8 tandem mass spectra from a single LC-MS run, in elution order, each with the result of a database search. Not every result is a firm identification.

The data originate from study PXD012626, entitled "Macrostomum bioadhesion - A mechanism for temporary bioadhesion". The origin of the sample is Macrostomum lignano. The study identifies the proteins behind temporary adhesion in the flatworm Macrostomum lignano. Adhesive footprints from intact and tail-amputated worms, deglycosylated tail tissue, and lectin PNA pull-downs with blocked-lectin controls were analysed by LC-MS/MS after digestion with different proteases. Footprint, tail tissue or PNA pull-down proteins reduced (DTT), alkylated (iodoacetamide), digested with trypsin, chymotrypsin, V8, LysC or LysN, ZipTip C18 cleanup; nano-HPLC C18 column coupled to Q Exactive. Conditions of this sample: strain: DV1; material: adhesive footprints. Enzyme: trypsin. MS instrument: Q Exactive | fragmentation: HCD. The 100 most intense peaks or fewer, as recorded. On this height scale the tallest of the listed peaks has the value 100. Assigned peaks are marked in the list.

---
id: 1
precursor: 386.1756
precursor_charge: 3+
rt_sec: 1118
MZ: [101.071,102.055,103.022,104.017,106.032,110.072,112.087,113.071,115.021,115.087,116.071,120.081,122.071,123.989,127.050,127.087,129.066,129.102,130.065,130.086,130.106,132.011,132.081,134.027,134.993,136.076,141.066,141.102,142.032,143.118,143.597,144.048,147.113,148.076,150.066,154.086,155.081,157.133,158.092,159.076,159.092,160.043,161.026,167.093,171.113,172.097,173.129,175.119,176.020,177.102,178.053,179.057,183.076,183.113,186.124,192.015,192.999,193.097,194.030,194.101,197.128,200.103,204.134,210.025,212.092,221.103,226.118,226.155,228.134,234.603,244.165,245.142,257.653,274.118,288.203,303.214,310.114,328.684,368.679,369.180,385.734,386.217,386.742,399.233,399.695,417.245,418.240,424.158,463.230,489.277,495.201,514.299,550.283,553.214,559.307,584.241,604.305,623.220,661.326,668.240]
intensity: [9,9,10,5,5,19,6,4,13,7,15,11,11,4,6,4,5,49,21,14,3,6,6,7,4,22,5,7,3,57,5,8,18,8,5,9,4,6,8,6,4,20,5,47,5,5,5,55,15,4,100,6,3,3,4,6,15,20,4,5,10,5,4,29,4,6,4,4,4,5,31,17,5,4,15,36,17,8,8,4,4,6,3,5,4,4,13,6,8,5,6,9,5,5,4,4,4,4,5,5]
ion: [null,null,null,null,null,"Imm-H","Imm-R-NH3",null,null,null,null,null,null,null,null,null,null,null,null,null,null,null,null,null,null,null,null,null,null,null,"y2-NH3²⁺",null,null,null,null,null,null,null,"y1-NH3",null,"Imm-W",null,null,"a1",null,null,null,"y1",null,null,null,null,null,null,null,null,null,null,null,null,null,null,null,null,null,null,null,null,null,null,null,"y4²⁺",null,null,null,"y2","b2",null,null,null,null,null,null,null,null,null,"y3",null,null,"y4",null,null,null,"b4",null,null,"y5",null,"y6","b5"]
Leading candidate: H(+57.02)DWGDADKR
Estimated confidence: toss-up, 40%
Alternatives: (+57.02)-HDWGDADKR (long shot, 30%); HD(+57.02)WGDADKR (long shot, 5%)
Same sequence; the site is what is uncertain.
Observed mass: 1155.505 Da

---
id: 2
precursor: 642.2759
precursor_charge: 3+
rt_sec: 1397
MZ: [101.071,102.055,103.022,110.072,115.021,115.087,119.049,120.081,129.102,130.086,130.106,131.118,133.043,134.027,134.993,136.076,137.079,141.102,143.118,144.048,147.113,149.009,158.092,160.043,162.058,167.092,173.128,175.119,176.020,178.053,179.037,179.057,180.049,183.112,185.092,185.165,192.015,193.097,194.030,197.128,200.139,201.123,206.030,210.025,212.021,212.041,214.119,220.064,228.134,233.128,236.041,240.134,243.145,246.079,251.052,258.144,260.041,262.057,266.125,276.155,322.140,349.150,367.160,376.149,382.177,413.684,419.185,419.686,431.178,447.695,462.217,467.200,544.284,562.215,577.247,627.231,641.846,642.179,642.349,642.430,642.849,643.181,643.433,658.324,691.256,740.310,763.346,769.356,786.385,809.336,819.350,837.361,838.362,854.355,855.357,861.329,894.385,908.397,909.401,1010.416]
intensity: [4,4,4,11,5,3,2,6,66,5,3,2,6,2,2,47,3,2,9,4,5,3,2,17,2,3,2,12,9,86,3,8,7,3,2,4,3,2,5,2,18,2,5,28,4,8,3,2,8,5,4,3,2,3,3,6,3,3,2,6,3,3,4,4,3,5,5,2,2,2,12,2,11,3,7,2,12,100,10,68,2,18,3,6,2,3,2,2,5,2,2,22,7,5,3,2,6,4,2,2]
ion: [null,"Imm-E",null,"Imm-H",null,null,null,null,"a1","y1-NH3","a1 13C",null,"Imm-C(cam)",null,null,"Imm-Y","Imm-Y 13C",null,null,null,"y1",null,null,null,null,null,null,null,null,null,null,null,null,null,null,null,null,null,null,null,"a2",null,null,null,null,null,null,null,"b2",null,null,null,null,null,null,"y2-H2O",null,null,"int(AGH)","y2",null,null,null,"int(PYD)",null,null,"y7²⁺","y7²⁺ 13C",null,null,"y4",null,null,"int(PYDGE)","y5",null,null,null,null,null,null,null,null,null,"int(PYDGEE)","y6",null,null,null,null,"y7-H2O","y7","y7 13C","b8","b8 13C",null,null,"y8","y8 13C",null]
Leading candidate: (+57.02)-VAAGHNSC(+57.02)YAPYDGEEK
Estimated confidence: likely, 70%
Observed mass: 1923.806 Da

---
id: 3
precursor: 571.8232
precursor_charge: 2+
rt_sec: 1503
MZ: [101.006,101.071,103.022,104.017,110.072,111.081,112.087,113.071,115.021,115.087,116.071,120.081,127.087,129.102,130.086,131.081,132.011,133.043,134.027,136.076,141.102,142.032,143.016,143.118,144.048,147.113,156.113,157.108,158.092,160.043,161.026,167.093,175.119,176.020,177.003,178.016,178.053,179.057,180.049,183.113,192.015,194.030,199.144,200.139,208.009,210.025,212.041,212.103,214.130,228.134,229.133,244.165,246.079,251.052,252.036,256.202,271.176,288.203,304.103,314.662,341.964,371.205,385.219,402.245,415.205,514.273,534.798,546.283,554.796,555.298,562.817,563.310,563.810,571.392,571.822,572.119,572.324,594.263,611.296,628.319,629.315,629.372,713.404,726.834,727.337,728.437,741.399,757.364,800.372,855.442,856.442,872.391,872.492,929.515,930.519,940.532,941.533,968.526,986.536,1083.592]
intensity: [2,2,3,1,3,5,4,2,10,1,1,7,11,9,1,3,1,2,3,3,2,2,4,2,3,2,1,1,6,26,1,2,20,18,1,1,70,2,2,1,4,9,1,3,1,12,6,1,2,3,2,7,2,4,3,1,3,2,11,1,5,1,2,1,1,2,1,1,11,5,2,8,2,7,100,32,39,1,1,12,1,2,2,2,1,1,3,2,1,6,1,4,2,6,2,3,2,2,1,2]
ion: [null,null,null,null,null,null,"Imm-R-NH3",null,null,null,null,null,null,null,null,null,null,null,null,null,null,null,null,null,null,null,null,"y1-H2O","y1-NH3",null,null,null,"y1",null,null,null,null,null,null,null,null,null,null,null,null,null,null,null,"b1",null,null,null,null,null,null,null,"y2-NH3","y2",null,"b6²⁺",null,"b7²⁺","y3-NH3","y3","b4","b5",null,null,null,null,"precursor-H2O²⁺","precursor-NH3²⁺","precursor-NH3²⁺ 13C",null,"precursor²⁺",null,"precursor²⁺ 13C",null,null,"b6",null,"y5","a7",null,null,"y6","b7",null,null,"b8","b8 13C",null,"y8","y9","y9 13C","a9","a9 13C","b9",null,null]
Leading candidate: (+57.02)-RGGSVNLNLR
Estimated confidence: long shot, 25%
Observed mass: 1141.632 Da

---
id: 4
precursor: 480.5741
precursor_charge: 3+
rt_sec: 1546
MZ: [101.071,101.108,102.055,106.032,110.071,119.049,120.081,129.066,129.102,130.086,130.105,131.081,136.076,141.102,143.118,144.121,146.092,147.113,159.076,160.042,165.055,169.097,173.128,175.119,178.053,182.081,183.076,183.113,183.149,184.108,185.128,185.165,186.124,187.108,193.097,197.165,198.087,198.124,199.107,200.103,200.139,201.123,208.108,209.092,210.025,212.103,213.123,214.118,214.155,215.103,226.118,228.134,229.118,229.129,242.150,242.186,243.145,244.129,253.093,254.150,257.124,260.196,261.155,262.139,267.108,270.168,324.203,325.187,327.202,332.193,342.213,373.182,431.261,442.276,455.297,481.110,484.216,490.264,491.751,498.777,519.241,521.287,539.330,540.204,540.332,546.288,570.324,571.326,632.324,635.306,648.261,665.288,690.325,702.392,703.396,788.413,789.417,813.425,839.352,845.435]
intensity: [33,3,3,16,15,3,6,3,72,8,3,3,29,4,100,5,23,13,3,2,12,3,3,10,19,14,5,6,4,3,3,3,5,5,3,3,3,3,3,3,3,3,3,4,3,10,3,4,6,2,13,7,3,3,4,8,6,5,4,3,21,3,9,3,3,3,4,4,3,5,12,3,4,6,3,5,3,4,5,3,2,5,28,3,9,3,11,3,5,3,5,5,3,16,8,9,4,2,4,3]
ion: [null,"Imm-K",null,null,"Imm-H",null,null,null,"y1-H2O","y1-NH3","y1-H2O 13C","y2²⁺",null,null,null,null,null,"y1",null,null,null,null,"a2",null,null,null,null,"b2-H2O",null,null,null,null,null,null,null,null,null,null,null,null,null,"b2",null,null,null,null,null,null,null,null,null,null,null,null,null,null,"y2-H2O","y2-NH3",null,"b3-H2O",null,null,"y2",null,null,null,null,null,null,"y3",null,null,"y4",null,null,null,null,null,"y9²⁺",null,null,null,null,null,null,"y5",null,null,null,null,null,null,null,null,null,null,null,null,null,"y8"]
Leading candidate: LSAE(+57.02)HDALDVANK
Estimated confidence: long shot, 30%
Alternatives: (+57.02)-LSAEHDALDVANK (long shot, 25%); LSAEH(+57.02)DALDVANK (long shot, 15%)
Same sequence; the site is what is uncertain.
Observed mass: 1438.700 Da

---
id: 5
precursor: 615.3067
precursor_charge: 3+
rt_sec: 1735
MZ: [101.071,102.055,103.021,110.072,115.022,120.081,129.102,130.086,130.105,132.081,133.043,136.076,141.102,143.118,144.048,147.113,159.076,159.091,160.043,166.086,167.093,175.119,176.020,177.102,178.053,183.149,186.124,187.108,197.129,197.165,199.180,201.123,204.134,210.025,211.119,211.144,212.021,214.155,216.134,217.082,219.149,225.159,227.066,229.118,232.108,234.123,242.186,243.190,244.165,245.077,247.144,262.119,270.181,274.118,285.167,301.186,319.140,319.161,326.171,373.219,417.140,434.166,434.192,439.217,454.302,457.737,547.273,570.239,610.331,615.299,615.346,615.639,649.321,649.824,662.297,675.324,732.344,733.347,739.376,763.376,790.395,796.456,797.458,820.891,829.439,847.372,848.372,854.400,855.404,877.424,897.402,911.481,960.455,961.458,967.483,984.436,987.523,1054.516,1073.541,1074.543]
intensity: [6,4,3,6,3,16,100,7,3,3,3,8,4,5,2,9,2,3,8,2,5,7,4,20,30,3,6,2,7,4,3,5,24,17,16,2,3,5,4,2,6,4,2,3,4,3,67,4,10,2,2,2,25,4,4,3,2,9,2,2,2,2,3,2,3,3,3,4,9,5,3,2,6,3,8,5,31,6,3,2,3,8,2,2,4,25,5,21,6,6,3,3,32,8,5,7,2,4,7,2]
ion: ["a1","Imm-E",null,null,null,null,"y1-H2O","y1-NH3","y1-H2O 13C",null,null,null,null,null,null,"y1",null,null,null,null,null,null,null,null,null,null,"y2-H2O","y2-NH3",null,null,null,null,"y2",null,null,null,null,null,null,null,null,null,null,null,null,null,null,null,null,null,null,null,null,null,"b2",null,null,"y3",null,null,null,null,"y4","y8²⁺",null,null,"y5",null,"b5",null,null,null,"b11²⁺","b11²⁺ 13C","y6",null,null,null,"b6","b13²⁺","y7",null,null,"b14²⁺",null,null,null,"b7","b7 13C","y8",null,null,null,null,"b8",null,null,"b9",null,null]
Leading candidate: (+57.02)-ARPLDEDLSKDIDDGK
Estimated confidence: toss-up, 55%
Observed mass: 1842.898 Da

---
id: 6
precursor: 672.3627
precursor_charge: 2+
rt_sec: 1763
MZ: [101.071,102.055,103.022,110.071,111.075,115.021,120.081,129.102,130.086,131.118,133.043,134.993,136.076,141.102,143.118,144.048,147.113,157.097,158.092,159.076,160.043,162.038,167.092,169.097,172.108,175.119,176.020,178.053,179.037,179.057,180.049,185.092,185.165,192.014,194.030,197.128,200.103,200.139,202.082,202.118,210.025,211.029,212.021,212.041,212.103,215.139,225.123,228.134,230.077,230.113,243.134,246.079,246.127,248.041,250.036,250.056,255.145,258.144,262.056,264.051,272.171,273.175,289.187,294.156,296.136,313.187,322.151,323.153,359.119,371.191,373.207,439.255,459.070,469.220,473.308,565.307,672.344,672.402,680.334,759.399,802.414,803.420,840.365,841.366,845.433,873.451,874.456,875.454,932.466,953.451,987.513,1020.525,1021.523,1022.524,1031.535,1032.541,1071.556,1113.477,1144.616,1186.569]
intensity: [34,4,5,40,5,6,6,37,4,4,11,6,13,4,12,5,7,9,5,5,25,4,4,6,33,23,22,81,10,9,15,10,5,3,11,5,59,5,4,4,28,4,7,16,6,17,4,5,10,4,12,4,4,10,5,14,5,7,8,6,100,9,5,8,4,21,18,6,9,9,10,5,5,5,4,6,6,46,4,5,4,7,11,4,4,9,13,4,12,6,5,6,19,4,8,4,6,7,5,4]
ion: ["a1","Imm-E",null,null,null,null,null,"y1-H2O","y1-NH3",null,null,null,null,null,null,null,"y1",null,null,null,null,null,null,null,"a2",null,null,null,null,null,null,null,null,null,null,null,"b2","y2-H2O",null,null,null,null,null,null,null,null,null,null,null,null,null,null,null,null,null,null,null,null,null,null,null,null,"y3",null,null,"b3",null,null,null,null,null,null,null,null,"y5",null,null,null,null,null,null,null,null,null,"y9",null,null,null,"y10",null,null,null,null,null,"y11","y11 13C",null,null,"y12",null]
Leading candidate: (+57.02)-AAIVSAEGDALAAK
Estimated confidence: likely, 65%
Observed mass: 1342.711 Da

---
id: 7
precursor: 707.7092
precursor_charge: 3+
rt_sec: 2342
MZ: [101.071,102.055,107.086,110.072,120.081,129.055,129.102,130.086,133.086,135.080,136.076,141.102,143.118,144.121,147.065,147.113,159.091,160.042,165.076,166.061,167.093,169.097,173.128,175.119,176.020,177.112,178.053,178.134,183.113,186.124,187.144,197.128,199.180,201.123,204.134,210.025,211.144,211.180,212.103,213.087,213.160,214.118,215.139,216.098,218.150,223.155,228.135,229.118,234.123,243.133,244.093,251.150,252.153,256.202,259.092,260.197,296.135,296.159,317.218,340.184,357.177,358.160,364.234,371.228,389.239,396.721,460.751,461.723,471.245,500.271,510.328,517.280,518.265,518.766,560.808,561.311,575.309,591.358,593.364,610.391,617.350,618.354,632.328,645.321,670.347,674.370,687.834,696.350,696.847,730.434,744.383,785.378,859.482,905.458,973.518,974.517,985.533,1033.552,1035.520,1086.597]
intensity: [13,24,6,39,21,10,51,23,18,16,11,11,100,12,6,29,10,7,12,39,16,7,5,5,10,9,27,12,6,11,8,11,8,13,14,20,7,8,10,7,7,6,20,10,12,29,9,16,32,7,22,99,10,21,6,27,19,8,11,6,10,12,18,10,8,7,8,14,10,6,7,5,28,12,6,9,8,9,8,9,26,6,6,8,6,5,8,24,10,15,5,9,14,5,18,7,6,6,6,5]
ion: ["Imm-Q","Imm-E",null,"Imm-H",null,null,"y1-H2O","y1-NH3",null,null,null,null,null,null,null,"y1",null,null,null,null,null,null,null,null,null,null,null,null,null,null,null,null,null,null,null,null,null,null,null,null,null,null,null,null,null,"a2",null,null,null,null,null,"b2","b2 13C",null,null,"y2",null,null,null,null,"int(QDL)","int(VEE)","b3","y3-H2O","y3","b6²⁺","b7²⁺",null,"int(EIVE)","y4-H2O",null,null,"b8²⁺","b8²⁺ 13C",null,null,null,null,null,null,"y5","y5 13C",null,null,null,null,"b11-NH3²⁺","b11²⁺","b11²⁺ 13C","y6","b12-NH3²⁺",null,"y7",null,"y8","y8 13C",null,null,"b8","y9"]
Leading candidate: LHLNK(+57.02)EQDLNEIVEELK
Estimated confidence: toss-up, 40%
Alternatives: LHLNKE(+57.02)QDLNEIVEELK (long shot, 30%)
Same sequence; the site is what is uncertain.
Observed mass: 2120.106 Da

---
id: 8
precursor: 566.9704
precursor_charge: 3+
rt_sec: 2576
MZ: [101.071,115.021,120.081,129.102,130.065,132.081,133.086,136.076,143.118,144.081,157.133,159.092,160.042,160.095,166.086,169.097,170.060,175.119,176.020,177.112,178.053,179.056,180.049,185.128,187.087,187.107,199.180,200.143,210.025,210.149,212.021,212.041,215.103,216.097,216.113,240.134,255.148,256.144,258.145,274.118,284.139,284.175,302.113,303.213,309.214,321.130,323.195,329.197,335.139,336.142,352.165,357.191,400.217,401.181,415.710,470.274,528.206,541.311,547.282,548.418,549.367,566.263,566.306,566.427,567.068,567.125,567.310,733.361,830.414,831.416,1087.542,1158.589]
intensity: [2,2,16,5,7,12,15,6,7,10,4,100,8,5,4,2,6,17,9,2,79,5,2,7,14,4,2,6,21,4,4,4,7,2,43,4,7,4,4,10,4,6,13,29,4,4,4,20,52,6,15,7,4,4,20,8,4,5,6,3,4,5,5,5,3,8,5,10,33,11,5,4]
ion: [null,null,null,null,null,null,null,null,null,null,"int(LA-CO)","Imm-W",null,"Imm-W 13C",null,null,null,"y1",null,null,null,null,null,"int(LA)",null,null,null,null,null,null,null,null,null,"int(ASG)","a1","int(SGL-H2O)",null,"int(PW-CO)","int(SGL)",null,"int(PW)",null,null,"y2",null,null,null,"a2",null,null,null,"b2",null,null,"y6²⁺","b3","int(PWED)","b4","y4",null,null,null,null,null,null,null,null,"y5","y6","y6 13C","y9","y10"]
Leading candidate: (+57.02)-WILAASGLPWEDKR
Estimated confidence: toss-up, 55%
Observed mass: 1697.889 Da